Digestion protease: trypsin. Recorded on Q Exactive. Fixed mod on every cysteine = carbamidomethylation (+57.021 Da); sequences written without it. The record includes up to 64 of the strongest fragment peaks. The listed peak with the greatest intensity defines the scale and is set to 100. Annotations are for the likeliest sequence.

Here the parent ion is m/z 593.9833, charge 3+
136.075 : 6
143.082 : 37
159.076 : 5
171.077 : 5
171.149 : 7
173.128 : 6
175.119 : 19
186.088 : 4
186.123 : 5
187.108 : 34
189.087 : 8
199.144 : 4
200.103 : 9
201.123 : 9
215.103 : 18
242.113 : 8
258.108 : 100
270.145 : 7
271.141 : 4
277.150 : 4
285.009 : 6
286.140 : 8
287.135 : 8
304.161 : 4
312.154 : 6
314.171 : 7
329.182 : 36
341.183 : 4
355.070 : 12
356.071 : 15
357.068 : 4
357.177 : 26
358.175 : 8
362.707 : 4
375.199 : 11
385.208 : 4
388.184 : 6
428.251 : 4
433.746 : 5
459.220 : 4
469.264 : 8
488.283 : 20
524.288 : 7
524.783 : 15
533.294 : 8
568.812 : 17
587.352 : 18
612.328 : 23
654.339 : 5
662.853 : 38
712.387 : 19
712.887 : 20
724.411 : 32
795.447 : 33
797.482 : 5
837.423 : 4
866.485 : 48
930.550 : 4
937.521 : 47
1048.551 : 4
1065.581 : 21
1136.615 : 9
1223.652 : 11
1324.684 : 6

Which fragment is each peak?
- 258.108: b3
- 866.485: y8
- 937.521: y9
- 662.853: y13 2+
- 143.082: b2
- 329.182: a4
- 187.108: internal DV-CO
- 795.447: y7
- 724.411: y6
- 357.177: b4
- 612.328: y12 2+
- 1065.581: y10
- 488.283: y4
- 712.887: y14 2+ iso1
- 175.119: y1
- 712.387: y14 2+
- 587.352: y5
- 215.103: internal DV
- 568.812: y11 2+
- 524.783: y10-NH3 2+
- 1223.652: y12
- 375.199: y3
- 1136.615: y11
- 201.123: internal VT
- 200.103: internal AQ
- 358.175: y3-NH3
- 469.264: y9 2+
- 189.087: internal TS
- 287.135: y2-NH3
- 286.140: internal ADV
- 533.294: y10 2+
- 171.149: internal VV-CO
- 524.288: y10-H2O 2+
- 314.171: internal DVV
- 388.184: internal TSAQ
- 173.128: internal VT-CO
- 159.076: internal SA
- 171.077: internal TS-H2O
- 433.746: y8 2+
- 654.339: y13-NH3 2+
- 304.161: y2
- 271.141: internal AQA
- 1048.551: y10-NH3
- 199.144: internal VV
- 385.208: internal ADVV
- 362.707: y6 2+

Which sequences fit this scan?
1. AADVVTSAQAAAHVLAER, probability 99%

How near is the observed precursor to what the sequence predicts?
Referenced to the computed m/z of 593.9831, the error is +0.3 ppm.

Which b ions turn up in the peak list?
b2, b3 and b4.